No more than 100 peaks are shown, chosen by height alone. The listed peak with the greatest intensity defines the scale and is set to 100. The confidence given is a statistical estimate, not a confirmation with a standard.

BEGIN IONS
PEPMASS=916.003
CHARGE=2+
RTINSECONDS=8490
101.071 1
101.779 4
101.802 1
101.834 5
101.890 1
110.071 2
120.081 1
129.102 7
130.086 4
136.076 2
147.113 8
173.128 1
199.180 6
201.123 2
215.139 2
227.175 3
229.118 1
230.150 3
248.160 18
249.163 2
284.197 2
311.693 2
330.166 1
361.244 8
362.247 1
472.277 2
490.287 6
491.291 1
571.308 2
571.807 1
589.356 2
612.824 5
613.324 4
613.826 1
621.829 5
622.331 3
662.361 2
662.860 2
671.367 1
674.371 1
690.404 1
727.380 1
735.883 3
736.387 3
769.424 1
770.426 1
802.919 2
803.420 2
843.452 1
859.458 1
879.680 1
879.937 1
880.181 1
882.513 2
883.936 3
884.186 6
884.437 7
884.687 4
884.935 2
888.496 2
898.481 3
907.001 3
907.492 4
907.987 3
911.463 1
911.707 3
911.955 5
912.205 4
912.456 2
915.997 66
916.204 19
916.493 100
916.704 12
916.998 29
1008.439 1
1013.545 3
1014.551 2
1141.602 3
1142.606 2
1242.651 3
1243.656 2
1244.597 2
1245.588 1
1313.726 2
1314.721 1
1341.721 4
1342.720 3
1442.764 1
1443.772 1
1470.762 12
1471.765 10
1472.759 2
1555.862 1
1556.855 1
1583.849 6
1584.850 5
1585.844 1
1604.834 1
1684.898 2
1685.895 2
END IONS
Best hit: LLGAEERIMQTVEITK (0.99)
Molecular formula: C79H139N21O26S; Matched intensity: 80%; Backbone bonds with an ion: 13 of 15; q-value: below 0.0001; Protein: Septin-4 (SEPTIN4, O43236); Position in protein: 175-190; Protein's organism: Homo sapiens; Stretches of unproven order: A4-E5, E6-R7
Annotation: y1 147.11 | y2 248.16 | y3 361.24 | y4 490.29 | y5 589.36 | y6 690.40 | y11²⁺ 674.37 | y14 1604.83 | y14²⁺ 802.92 | y15²⁺ 859.46 | b2 227.18 | b3 284.20 | b7 769.42 | b8 882.51 | b9 1013.55 | b10 1141.60 | b10²⁺ 571.31 | b11 1242.65 | b11²⁺ 621.83 | b12 1341.72 | b12²⁺ 671.37 | b13 1470.76 | b13²⁺ 735.88 | b14 1583.85 | b15 1684.90 | y1-H2O 129.10 | y1-NH3 130.09 | y2-H2O 230.15 | y4-H2O 472.28 | b11-H2O²⁺ 612.82 | b12-H2O²⁺ 662.36 | a2 199.18 | a12 1313.73 | a13 1442.76 | a14 1555.86 | prec-H2O²⁺ 907.00 | prec-NH3²⁺ 907.49 | prec²⁺ 916.00 | int. TV-CO 173.13 | int. TV 201.12 | int. IT 215.14 | int. VE 229.12 | int. TVE 330.17 | imm(Q) 101.07 | y2 13C 249.16 | y3 13C 362.25 | y4 13C 491.29 | b10²⁺ 13C 571.81 | b11-H2O²⁺ 13C 613.32 | b11-H2O²⁺ 13C2 613.83 | b11²⁺ 13C 622.33 | b12-H2O²⁺ 13C 662.86 | b13²⁺ 13C 736.39 | b7 13C 770.43 | y14²⁺ 13C 803.42 | prec-NH3²⁺ 13C 907.99 | prec²⁺ 13C 916.49 | prec²⁺ 13C2 917.00 | b9 13C 1014.55 | b10 13C 1142.61 | b11 13C 1243.66 | a12 13C 1314.72 | b12 13C 1342.72 | a13 13C 1443.77 | b13 13C 1471.77 | b13 13C2 1472.76 | a14 13C 1556.86 | b14 13C 1584.85 | b14 13C2 1585.84 | b15 13C 1685.90

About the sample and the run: Species: Homo sapiens. Recorded for this sample: material: brain; extract: sarkosyl-insoluble fraction; clinical group: Parkinson's disease; method: label-free LC-MS/MS, Q Exactive Plus. Enzymatic digestion was performed using trypsin. MS2 fragmentation method: HCD.